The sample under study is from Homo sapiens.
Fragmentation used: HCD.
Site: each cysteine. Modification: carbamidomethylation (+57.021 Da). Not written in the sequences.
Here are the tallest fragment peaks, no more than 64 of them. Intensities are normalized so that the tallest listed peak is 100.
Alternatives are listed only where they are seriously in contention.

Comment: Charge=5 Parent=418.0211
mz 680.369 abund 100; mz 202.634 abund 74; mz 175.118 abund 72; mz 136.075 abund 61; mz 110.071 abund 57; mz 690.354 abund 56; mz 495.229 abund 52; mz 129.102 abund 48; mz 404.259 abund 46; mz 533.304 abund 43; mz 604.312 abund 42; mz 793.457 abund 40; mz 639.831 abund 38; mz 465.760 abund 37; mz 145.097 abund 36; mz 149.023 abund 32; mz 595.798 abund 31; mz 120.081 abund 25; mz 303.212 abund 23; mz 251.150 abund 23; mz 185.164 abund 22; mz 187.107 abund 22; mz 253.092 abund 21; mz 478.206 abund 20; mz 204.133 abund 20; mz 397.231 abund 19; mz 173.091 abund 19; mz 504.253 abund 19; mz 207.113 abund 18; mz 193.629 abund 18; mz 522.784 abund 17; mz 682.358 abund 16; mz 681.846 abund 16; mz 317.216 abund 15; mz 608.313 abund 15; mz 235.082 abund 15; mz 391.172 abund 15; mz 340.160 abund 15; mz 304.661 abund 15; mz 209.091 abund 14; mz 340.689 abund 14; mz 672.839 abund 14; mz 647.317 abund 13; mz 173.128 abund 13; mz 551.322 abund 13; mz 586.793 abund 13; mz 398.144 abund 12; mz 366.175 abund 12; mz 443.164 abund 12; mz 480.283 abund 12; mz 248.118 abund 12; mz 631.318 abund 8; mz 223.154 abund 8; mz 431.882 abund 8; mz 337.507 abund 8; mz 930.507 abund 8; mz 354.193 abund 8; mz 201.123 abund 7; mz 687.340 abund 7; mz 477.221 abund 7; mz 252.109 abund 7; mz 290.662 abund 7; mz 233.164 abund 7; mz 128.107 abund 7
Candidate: NKDHLVTAYNHLFETKR
P(correct): 0.99
Modified residues: none
Chemical formula: C93H144N28O27
Monoisotopic mass: 2085.0756 Da
Intensity explained: 76%
Bond coverage: 13 of 16
Source protein: Peptidyl-prolyl cis-trans isomerase FKBP3 (FKBP3, Q00688)
Fragment annotation:
y5: 680.369
y3^2: 202.634
y1: 175.118
Y immonium: 136.075
H immonium: 110.071
y11^2: 690.354
b4: 495.229
y3: 404.259
y4: 533.304
y9^2: 604.312
y6: 793.457
y10^2: 639.831
y7^2: 465.760
internal TA-CO: 145.097
y9-NH3^2: 595.798
F immonium: 120.081
y2: 303.212
internal HL: 251.150
internal DH: 253.092
b4-NH3: 478.206
y6^2: 397.231
internal TA: 173.091
y3-H2O^2: 193.629
y8^2: 522.784
y11-NH3^2: 681.846
b5: 608.313
b3-H2O: 340.160
b5^2: 304.661
y5^2: 340.689
b11^2: 647.317
internal VT-CO: 173.128
internal DHL: 366.175
b4^2: 248.118
y10-NH3^2: 631.318
internal HL-CO: 223.154
b11^3: 431.882
y7: 930.507
b6^2: 354.193
internal VT: 201.123
b4-H2O: 477.221
internal NH: 252.109